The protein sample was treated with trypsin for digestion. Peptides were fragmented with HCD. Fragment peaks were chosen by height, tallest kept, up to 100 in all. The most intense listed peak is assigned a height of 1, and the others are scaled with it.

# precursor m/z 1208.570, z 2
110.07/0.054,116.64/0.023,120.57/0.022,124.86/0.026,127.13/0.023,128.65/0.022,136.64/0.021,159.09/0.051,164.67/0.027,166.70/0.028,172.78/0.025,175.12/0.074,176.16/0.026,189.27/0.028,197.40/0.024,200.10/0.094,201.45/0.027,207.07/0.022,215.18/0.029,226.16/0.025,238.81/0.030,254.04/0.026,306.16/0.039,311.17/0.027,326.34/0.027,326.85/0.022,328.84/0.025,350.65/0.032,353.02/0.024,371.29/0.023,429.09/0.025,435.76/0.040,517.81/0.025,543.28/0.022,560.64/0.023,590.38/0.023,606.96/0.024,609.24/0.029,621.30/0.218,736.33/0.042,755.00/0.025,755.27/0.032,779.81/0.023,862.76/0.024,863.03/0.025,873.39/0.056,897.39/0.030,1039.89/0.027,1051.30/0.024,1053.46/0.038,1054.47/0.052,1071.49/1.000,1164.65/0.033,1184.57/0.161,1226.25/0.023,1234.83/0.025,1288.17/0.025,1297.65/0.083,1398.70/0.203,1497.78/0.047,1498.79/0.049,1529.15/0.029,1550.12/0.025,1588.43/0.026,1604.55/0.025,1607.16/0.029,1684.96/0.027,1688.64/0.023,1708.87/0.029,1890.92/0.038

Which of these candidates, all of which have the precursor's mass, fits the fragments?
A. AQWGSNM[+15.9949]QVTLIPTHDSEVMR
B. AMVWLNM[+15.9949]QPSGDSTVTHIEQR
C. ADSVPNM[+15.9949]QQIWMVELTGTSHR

The answer is A, AQWGSNM[+15.9949]QVTLIPTHDSEVMR. How many b and y ions does each candidate match? 11 for A, 1 for B and 1 for C.

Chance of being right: 99%
Annotated peaks:
ion	m/z
H immonium	110.07
W immonium	159.09
y1	175.12
b2	200.10
y2	306.16
y5	621.30
y6	736.33
y7	873.39
y9-H2O	1053.46
y9-NH3	1054.47
y9	1071.49
y10	1184.57
y11	1297.65
y12	1398.70
y13	1497.78
y13 13C	1498.79
y15-CH4SO	1708.87